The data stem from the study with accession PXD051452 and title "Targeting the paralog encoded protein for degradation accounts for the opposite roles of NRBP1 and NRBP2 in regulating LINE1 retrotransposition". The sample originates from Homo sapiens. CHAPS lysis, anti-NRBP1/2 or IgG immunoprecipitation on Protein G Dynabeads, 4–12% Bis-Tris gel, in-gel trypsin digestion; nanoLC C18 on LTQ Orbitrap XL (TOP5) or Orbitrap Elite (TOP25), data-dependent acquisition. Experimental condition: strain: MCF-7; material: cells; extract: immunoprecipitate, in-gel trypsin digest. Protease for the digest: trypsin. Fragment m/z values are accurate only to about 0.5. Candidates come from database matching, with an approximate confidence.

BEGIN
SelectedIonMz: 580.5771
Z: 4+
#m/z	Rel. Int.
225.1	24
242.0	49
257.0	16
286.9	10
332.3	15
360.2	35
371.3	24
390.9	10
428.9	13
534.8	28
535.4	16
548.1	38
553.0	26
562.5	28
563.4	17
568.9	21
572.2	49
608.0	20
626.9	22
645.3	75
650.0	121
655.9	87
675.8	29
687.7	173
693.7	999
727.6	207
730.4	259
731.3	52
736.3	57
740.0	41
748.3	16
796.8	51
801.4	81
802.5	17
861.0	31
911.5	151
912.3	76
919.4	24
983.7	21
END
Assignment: LQLE(me)TEIEALKEELLFMKK
Match probability: 0.80
Other possibilities: n/a
Annotated peaks:
mz,ion
225.1,b2-17
242.0,b2
655.9,y16^3+
687.7,y17-18^3+ or y17-17^3+
693.7,y17^3+
730.4,y18-18^3+ or y18-17^3+
740.0,y12^2+
796.8,y13^2+
861.0,y14^2+
911.5,y15^2+